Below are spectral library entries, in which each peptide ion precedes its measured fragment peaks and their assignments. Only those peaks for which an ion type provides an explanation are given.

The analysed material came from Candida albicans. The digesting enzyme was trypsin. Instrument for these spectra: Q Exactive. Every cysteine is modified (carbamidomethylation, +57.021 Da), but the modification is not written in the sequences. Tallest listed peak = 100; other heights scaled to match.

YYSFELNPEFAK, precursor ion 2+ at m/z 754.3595
* 201.124 <28> y2-NH3+
* 299.139 <72> a2+
* 327.133 <22> b2+
* 591.315 <74> y5+
* 705.364 <36> y6+
* 818.440 <47> y7+
* 947.471 <65> y8+
* 1094.552 <26> y9+
* 1181.587 <100> y10+
Estimated confidence: very high, 99%

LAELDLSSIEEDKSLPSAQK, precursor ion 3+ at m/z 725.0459
* 157.134 <30> a2+
* 173.129 <7> int(LS-CO)
* 185.129 <39> b2+
* 201.087 <9> int(AE)
* 201.123 <16> int(LS)
* 229.118 <11> int(LD)
* 258.145 <10> y2-NH3+
* 314.171 <29> b3+
* 340.151 <12> int(ELD-H2O)
* 358.160 <8> int(ELD)
* 530.294 <76> y5+
* 643.376 <8> y6+
* 730.407 <26> y7+
* 858.503 <17> y8+
* 973.531 <13> y9+
* 995.008 <8> y18++
* 1102.570 <27> y10+
* 1231.617 <65> y11+
* 1344.691 <15> y12+
* 1431.741 <43> y13+
* 1518.771 <100> y14+
* 1631.848 <49> y15+
* 1746.869 <60> y16+
* 1859.967 <35> y17+
* 1971.014 <11> y18-H2O+
* 1989.009 <31> y18+
* 2060.047 <24> y19+
Estimated confidence: very high, 99%

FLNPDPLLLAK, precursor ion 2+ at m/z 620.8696
* 86.097 <83> imm. L/I
* 87.056 <12> imm. N
* 120.081 <100> imm. F
* 129.103 <45> y1-H2O+
* 130.086 <5> y1-NH3+
* 147.113 <10> y1+
* 183.149 <4> int(PL-CO)
* 201.124 <4> y2-NH3+
* 211.144 <9> int(PL)
* 213.087 <7> int(PD)
* 218.150 <9> y2+
* 228.135 <7> int(LN)
* 233.165 <82> a2+
* 261.160 <36> b2+
* 324.228 <13> int(PLL)
* 326.170 <4> int(DPL)
* 331.234 <14> y3+
* 375.201 <10> b3+
* 423.225 <10> int(PDPL)
* 437.313 <10> int(PLLL)
* 439.258 <4> int(DPLL)
* 444.319 <10> y4+
* 508.349 <4> int(PLLLA)
* 536.308 <14> int(PDPLL)
* 649.394 <9> int(PDPLLL)
* 654.455 <75> y6+
* 769.484 <9> y7+
* 866.535 <73> y8+
* 980.577 <27> y9+
Estimated confidence: very high, 99%